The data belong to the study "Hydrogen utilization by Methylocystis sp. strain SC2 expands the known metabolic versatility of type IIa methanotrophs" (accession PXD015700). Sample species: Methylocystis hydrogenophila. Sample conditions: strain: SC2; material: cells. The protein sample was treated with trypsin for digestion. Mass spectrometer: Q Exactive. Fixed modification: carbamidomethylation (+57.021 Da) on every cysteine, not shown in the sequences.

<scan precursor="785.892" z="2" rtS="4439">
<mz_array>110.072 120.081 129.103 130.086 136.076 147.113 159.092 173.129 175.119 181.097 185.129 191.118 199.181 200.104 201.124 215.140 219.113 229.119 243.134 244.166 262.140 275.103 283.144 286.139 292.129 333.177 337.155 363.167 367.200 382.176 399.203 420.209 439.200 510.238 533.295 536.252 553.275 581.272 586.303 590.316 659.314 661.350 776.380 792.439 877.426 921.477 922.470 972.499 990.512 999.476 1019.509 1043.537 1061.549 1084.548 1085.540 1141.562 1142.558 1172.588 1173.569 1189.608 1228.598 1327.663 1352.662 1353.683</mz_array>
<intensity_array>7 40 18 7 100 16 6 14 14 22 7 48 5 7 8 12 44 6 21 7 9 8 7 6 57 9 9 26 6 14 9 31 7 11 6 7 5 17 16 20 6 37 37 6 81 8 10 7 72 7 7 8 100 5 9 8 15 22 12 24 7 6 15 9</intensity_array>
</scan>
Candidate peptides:
- AFYQALTDAGLSADK 99%
PTMs: none
Molecular formula: C70H107N17O24
Monoisotopic mass: 1569.7675 Da
Share of listed intensity explained: 79%
Bond coverage: 13 of 14
Order taken from the database: A1-F2
Matched peaks:
- y1, 147.113
- y2, 262.140
- y3, 333.177
- y4, 420.209
- y5, 533.295
- y6, 590.316
- y7, 661.350
- y8, 776.380
- y9, 877.426
- y10, 990.512
- y11, 1061.549
- y12, 1189.608
- y13, 1352.662
- b2, 219.113
- b3, 382.176
- b4, 510.238
- b5, 581.272
- y1-18, 129.103
- y1-17, 130.086
- y10-18, 972.499
- y11-18, 1043.537
- y12-17, 1172.588
- y12-18(2+), 586.303
- a2, 191.118
- a5, 553.275
- internal LS-28, 173.129
- internal AL, 185.129
- internal QA, 200.104
- internal LS, 201.124
- internal LT, 215.140
- internal YQ, 292.129
- internal YQA, 363.167
- internal FYQ, 439.200
- F immonium, 120.081
- Y immonium, 136.076